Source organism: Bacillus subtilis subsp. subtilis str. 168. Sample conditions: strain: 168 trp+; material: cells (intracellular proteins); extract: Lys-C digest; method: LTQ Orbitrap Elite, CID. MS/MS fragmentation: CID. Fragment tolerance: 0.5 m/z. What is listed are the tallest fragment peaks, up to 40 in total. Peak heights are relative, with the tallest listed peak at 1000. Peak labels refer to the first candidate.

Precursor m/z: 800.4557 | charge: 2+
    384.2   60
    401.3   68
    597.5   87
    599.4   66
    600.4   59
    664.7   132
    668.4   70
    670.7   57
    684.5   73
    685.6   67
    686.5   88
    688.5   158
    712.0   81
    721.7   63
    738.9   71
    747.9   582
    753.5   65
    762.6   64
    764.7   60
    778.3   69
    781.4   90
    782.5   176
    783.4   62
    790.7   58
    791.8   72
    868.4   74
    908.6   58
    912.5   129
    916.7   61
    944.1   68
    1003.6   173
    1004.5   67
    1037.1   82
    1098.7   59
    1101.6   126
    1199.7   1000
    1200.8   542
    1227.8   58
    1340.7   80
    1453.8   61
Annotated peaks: y6 688.5, y8 +LD 916.7, y9 +S 1003.6, y11 +PV 1199.7, y12^2 +K 664.7, y13^2 +N 721.7, b4 401.3, b6 +PV 597.5, b7 +S 684.5, b9 +LD 912.5, b11 +SV 1098.7, b12 +E 1227.8, b13 +L 1340.7, b14 +I 1453.8, b4-17 384.2, y9 13C 1004.5, y11 13C 1200.8
Putative IDs:
- TGNKPVSLDSVELIK [very strong]
Modifications: none; Calculated mass: 1598.8879 Da; Precursor error: +5.6 ppm; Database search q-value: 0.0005; Protein: General stress protein Ctc (ctc, P14194); Protein's organism: Bacillus subtilis; Precursor neutral mass: 1598.897 Da; Specificity: one end was not made by the enzyme; Order not shown by the fragments: T1-G2, P5-V6, L8-D9, S10-V11